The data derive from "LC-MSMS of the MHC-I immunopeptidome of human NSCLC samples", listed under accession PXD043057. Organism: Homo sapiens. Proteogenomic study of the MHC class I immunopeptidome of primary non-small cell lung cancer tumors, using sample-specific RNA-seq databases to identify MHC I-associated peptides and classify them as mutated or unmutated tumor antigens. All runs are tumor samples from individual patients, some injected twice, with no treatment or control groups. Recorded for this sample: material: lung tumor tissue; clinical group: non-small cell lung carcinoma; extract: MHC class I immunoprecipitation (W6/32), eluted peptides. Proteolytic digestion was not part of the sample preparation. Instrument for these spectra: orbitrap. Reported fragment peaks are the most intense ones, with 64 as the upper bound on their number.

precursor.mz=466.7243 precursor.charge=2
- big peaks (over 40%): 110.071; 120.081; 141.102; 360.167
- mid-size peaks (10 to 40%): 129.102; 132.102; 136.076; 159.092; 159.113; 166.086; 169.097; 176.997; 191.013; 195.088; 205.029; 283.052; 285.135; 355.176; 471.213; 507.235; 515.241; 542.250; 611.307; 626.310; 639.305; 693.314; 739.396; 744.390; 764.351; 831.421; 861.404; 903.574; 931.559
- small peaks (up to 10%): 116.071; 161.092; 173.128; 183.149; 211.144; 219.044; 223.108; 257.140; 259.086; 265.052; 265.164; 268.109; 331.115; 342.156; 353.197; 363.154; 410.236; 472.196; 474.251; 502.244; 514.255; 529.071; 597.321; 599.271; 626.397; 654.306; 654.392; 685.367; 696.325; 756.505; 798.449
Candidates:
* APAWFHGF: confident
Formula: C48H57N11O9; Bond coverage: 7 of 7; Neutral mass: 931.434 Da; Residues the ladder does not order: none
Peaks accounted for: 166.086 y1, 223.108 y2, 360.167 y3, 507.235 y4, 693.314 y5, 764.351 y6, 861.404 y7, 169.097 b2, 342.156 y3-H2O, 141.102 a2, 195.088 int HG, 257.140 int FH-CO, 285.135 int FH, 355.176 int PAW, 471.213 int WFH, 502.244 int PAWF, 542.250 int AWFH, 639.305 int PAWFH, 696.325 int PAWFHG, 110.071 imm. H, 120.081 imm. F, 159.092 imm. W